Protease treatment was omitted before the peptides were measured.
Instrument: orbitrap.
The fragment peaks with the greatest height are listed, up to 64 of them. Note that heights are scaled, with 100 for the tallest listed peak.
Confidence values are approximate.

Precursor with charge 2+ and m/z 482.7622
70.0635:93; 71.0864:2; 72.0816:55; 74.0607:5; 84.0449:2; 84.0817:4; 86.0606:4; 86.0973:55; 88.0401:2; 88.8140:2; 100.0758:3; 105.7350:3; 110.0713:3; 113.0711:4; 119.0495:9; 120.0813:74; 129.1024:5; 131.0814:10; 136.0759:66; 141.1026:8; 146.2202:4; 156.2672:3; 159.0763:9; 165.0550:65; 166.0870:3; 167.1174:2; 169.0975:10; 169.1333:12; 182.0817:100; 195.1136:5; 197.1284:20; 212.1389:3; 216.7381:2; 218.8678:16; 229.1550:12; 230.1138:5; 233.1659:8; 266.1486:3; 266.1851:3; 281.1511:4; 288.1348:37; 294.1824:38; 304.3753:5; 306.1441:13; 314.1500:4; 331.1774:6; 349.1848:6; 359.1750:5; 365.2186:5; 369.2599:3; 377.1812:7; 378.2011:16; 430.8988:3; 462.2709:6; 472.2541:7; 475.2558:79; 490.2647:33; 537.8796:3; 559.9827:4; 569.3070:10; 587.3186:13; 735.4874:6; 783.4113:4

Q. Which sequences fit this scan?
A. GTFIAPPVY
Chance of being right: 0.98

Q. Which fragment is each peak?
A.
70.0635	imm(P)
72.0816	imm(V)
74.0607	imm(T)
86.0973	imm(L/I)
120.0813	imm(F)
131.0814	a2
136.0759	imm(Y)
141.1026	AP-CO internal
159.0763	b2
167.1174	PP-CO internal
169.0975	AP internal
169.1333	PV-CO internal
182.0817	y1
195.1136	PP internal
197.1284	PV internal
266.1486	APP internal
281.1511	y2
288.1348	b3-H2O
294.1824	PPV internal
306.1441	b3
365.2186	APPV internal
378.2011	y3
462.2709	a5
472.2541	b5-H2O
475.2558	y4
490.2647	b5
569.3070	b6-H2O
587.3186	b6

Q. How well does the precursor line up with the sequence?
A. Theoretical m/z = 482.7606, thus error = +3.4 ppm.

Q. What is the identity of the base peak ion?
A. m/z: 182.0817 | Ion: y1 | Description: the last residue (Y), charge 1+

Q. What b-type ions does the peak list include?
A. b2, b3, b5 and b6.

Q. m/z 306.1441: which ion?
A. It is b3 at m/z 306.1441: the first 3 residues (GTF), charge 1+.